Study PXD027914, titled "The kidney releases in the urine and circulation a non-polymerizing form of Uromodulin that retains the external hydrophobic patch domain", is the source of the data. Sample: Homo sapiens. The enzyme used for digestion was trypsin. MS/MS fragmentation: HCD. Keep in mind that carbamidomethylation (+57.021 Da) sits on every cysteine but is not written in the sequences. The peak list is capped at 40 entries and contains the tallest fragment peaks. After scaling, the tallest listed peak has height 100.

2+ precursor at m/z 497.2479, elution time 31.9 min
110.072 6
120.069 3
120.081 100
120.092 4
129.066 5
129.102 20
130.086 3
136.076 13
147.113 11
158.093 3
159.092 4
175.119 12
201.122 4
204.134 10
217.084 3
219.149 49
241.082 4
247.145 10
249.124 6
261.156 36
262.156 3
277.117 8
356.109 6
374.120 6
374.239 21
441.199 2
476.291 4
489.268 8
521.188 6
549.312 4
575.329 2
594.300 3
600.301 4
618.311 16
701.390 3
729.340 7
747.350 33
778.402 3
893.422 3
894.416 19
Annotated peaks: 147.11 y1 | 204.13 y2 | 261.16 y3 | 374.24 y4 | 489.27 y5 | 618.31 y6 | 747.35 y7 | 894.42 y8 | 247.15 b2 | 129.10 y1-H2O | 130.09 y1-NH3 | 600.30 y6-H2O | 729.34 y7-H2O | 219.15 a2 | 249.12 int. FE-CO | 277.12 int. FE | 356.11 int. EED-H2O | 374.12 int. EED | 521.19 int. FEED | 120.08 Imm-F
Rank 1: VFEEDIGGK - very strong
Share of listed intensity explained: 81%; Source protein: Glycerol-3-phosphate dehydrogenase [NAD(+)], cytoplasmic (GPD1, P21695); Location: 40-48; Protein's organism: Homo sapiens; Precursor neutral mass: 992.481 Da; Cleavage: one end was not made by the enzyme; Residues the ladder does not order: none